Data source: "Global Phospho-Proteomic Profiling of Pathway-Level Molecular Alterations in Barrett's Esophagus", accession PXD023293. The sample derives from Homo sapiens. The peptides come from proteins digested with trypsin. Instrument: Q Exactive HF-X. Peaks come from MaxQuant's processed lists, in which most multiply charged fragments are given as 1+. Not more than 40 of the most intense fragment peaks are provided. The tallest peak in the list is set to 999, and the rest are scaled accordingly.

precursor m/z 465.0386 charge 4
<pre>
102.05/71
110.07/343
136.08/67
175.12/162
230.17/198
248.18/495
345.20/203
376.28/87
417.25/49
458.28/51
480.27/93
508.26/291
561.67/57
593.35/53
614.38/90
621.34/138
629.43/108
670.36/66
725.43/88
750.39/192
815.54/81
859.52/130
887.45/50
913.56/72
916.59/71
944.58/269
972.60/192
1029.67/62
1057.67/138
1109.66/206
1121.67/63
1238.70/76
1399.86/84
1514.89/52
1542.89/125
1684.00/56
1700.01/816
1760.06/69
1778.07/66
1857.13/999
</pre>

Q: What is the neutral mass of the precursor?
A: Multiplying (m/z − 1.00728) by 4 gives a neutral mass of 1856.125 Da.

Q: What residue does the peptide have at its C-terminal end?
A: R, that is, arginine.

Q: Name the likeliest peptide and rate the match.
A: (+229.16)-IDK(+229.16)ELINRIER (confidence 99%)

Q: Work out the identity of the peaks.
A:
- 1857.13: parent
- 944.58: b(4)
- 230.17: tag ion
- 175.12: y(1)
- 1057.67: b(5)
- 1399.86: y(9)
- 815.54: b(3)
- 913.56: y(7)
- 102.05: imm. E
- 916.59: a(4)
- 670.36: y(5)-NH3
- 1029.67: a(5)
- 1514.89: y(10)
- 458.28: b(2)
- 417.25: y(3)

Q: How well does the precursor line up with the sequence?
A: The calculated m/z is 465.0385, so the error is +0.2 ppm.

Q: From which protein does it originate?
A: Tryptophan--tRNA ligase, cytoplasmic (WARS1, P23381), residues 112 to 122.